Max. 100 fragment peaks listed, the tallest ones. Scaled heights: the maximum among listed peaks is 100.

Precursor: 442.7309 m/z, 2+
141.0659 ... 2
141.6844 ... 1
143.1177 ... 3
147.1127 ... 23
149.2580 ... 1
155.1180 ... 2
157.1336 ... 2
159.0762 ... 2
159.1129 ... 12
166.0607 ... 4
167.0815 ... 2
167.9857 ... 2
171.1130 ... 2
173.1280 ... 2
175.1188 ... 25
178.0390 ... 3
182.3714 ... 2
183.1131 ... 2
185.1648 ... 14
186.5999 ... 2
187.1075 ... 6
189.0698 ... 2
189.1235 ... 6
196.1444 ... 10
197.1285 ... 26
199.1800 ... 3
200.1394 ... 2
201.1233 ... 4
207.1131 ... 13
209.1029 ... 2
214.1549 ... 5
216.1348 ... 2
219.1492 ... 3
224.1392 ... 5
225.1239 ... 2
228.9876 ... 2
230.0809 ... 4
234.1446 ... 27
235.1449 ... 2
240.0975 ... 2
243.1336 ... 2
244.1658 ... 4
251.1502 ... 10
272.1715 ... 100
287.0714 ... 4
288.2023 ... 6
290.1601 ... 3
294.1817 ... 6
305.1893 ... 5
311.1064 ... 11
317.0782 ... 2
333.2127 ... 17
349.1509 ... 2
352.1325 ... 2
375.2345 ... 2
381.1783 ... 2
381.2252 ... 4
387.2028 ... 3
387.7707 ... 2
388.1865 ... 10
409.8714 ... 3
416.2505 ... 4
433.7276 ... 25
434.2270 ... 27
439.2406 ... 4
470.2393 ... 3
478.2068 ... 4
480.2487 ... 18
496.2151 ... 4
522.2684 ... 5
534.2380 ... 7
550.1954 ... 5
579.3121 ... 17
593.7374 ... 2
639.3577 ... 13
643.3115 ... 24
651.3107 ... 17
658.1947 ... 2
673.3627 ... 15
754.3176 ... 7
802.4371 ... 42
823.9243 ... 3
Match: QLYM(+15.99)VSK
Conf.: confident
Other contenders: none
PTMs: oxidation on M4
Elemental formula: C39H65N9O12S
Precursor mass error: -0.1 ppm
Cleavages seen: 5 of 6
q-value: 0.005
Organism: Mus musculus
Annotation: y(1) at 147.1127 | a(2) at 214.1549 | y(2)-H2O at 216.1348 | b(2)-H2O at 224.1392 | b(2)-NH3 at 225.1239 | y(2) at 234.1446 | y(3) at 333.2127 | b(3)-H2O at 387.2028 | b(3)-NH3 at 388.1865 | y(4)-CH4SO at 416.2505 | precursor-H2O²⁺ at 433.7276 | precursor-H2O²⁺ isotope at 434.2270 | y(4) at 480.2487 | b(4)-H2O at 534.2380 | y(5)-CH4SO at 579.3121 | y(5) at 643.3115 | b(5) at 651.3107

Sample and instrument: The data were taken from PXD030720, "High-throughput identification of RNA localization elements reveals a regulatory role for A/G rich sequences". The sample was sourced from Mus musculus. The sample: material: RNA pull-down eluate from differentiated neuronal cell lysate; extract: desthiobiotinylated RNA affinity purification. The sample was digested using trypsin. The instrument in this experiment was Q Exactive HF. Fragment peaks have been charge-reduced to 1+ wherever their charge could be determined.